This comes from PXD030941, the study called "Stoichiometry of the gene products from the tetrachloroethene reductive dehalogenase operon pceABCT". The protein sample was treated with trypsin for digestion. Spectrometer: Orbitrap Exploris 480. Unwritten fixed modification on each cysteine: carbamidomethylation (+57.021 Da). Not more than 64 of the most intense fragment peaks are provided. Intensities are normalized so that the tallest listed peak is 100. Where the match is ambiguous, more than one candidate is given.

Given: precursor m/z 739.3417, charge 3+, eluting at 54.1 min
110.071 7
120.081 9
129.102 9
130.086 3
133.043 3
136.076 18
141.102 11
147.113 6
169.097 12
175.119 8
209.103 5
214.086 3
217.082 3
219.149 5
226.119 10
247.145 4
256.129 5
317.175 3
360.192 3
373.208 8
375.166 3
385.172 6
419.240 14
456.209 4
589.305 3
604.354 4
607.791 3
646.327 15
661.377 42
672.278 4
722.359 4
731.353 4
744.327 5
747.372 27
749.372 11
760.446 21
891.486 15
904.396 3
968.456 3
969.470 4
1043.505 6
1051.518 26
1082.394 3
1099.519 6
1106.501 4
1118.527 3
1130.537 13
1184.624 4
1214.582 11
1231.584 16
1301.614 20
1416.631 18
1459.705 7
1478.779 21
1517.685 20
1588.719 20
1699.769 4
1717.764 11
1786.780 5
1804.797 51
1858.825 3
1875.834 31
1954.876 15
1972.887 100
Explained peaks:
175.119  y1 +R
419.240  y3 +PF
604.354  y5 +GK
661.377  y6 +G
760.446  y7 +V
891.486  y8 +M
1051.518  y9 +C
1214.582  y10 +Y
607.791  y10++
1301.614  y11 +S
1416.631  y12 +D
1517.685  y13 +T
1588.719  y14 +A
1717.764  y15 +E
1804.797  y16 +S
1875.834  y17 +A
1972.887  y18 +P
1699.769  y15-H2O
1786.780  y16-H2O
1954.876  y18-H2O
226.119  b3-H2O
141.102  PA-CO internal
169.097  PA internal
217.082  SE internal
256.129  PAS internal
385.172  PASE internal
456.209  PASEA internal
120.081  imm(F)
133.043  imm(C(cam))
136.076  imm(Y)
Sequences that fit:
1) GSVPASEATDSYCMVGGKPFR, probability 99%
PTMs: only the fixed ones
Molecular formula: C94H146N26O32S2
Error: -0.2 ppm
Explained intensity: 69%
Neutral mass: 2215.003 Da
Specificity: one end was not made by the enzyme
Residues the ladder does not order: G1-V3, G17-K18, P19-F20